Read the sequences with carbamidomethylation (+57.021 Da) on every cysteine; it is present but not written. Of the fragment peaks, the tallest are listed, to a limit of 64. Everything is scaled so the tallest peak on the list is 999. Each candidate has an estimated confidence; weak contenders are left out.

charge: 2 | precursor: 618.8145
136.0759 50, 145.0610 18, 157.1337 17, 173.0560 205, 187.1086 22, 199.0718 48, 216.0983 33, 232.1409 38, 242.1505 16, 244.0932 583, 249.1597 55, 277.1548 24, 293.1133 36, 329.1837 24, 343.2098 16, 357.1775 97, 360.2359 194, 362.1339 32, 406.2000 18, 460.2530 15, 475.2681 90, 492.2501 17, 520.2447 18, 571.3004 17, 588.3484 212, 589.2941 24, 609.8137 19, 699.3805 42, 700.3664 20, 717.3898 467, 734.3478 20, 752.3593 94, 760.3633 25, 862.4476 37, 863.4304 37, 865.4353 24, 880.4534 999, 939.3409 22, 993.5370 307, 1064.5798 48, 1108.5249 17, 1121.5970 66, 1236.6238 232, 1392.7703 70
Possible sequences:
#1 DGALYELDGRK (confidence 0.99)
Modifications: none | Chemical formula: C53H85N15O19 | Calculated mass: 1235.6146 Da | Bond coverage: 8 of 10 | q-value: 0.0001 | From protein: Ubiquitin carboxyl-terminal hydrolase (LOC113497019, A0A7E5VV85) | Taxon: Trichoplusia ni | Precursor neutral mass: 1235.614 Da | Order not shown by the fragments: G9-K11
What each peak is: 136.0759 -> imm Y; 145.0610 -> a(2); 173.0560 -> b(2); 216.0983 -> a(3); 242.1505 -> int. GAL; 244.0932 -> b(3); 249.1597 -> int. LY-CO; 277.1548 -> int. LY; 293.1133 -> int. YE; 329.1837 -> a(4); 343.2098 -> y(3)-NH3; 357.1775 -> b(4); 360.2359 -> y(3); 406.2000 -> int. LYE; 475.2681 -> y(4); 492.2501 -> a(5); 520.2447 -> b(5); 588.3484 -> y(5); 609.8137 -> precursor-H2O++; 699.3805 -> y(6)-H2O; 700.3664 -> y(6)-NH3; 717.3898 -> y(6); 862.4476 -> y(7)-H2O; 863.4304 -> y(7)-NH3; 880.4534 -> y(7); 993.5370 -> y(8); 1064.5798 -> y(9); 1121.5970 -> y(10); 1236.6238 -> precursor

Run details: Species listed for the study: Spodoptera frugiperda and Trichoplusia ni. Digested with trypsin. The software merged each recognised isotope cluster into one peak at charge 1.